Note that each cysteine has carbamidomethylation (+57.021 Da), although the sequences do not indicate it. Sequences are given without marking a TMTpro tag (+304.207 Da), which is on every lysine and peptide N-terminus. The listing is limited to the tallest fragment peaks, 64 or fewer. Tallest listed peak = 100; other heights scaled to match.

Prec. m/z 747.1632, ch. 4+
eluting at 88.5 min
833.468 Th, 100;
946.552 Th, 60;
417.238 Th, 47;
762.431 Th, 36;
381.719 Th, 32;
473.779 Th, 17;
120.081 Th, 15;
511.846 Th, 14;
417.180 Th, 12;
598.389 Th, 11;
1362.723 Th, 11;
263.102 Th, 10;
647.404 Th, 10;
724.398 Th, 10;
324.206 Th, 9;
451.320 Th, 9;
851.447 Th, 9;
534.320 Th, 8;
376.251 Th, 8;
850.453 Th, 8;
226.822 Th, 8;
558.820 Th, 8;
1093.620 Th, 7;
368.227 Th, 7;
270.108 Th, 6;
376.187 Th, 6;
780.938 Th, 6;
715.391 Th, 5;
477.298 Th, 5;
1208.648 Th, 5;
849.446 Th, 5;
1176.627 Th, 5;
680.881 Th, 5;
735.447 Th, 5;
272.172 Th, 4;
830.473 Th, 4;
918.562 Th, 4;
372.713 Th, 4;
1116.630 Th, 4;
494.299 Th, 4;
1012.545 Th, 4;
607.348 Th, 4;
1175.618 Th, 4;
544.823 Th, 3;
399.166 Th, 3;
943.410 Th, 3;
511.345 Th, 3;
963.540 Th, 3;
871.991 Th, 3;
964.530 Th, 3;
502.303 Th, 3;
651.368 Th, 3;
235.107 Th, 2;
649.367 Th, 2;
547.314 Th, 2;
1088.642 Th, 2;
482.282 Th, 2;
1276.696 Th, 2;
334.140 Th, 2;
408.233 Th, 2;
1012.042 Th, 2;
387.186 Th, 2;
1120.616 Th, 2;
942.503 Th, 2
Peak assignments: 451.320 -> y1 | 598.389 -> y2 | 735.447 -> y3 | 368.227 -> y3(2+) | 482.282 -> y5(2+) | 494.299 -> b6(2+) | 1116.630 -> b7 | 558.820 -> b7(2+) | 607.348 -> b8(2+) | 680.881 -> b9(2+) | 724.398 -> b10(2+) | 780.938 -> b11(2+) | 830.473 -> b12(2+) | 1012.042 -> b15(2+) | 715.391 -> b10-H2O(2+) | 871.991 -> b13-H2O(2+) | 1088.642 -> a7 | 120.081 -> F immonium | 1012.545 -> b15(2+)+i
Hits: {"RAEVLNEPFSLVTFDIDHFK": 0.98}
Mods: only the fixed ones | Formula: C126[13C]14H215N29[15N]4O38 | Calculated mass: 2984.6257 Da | Precursor mass error: -0.7 ppm | Matched intensity: 18% | Bonds covered: 11 of 19 | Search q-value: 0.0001 | Protein: diguanylate cyclase (Bd0742, Q6MPU8) | Observed mass: 2984.624 Da | Order not fixed by the main ion series: R1-N6, T13-D15, I16-D17

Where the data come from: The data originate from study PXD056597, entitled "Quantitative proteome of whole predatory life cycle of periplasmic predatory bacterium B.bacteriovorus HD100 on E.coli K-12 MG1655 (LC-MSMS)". This sample is of Bdellovibrio bacteriovorus HD100 origin. Conditions of this sample: strain: HD100 and K-12 MG1655; material: cell pellet; genotype: wild type; medium: Ca/HEPES buffer. Protease: trypsin. The mass spectrometer used for acquisition was Orbitrap Fusion Lumos.